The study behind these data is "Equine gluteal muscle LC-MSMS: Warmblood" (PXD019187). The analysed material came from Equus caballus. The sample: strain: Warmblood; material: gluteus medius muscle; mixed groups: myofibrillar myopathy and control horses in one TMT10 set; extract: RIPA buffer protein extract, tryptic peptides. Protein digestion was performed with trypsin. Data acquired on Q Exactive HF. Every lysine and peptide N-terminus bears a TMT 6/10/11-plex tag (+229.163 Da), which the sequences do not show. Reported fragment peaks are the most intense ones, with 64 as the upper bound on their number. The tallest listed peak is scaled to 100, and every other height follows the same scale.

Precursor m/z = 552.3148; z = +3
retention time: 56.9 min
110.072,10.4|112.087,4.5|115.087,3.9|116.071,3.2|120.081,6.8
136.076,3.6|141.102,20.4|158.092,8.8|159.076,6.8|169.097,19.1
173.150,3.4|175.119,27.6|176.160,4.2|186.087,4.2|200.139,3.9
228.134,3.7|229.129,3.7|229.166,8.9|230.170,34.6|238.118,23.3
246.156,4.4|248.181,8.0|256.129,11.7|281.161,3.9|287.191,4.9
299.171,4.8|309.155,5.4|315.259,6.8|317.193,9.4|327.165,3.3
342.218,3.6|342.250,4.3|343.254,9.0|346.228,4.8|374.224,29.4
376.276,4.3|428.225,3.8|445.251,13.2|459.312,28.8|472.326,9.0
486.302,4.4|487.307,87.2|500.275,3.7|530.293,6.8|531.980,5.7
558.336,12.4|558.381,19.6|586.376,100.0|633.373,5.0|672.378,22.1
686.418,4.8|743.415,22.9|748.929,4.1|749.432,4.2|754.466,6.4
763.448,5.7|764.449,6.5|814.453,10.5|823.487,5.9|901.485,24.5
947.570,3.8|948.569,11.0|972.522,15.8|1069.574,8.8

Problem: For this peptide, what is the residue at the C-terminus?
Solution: R, arginine.

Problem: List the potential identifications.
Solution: GSLVPASAANLQAAR
Confidence: 99%
Close rivals: none

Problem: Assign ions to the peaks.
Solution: 112.087 (Imm-R-NH3), 141.102 (internal PA-CO), 158.092 (y1-NH3+), 159.076 (internal AS), 169.097 (internal PA), 175.119 (y1+), 186.087 (internal AN), 200.139 (internal NL-CO), 228.134 (internal NL), 229.129 (y2-NH3+), 230.170 (whole tag), 238.118 (internal PAS-H2O), 246.156 (y2+), 256.129 (internal PAS), 287.191 (b1+), 299.171 (internal ANL), 317.193 (y3+), 327.165 (internal PASA), 346.228 (a2+), 374.224 (b2+), 428.225 (y4-NH3+), 445.251 (y4+), 459.312 (a3+), 487.307 (b3+), 558.336 (y5+), 558.381 (a4+), 586.376 (b4+), 672.378 (y6+), 743.415 (y7+), 754.466 (b6+), 814.453 (y8+), 823.487 (b7-H2O+), 901.485 (y9+), 972.522 (y10+), 1069.574 (y11+)

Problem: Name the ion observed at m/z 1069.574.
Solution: m/z 1069.574 is labelled y11+, which refers to the last 11 residues (PASAANLQAAR), charge 1+.

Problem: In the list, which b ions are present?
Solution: b1, b2, b3, b4 and b6.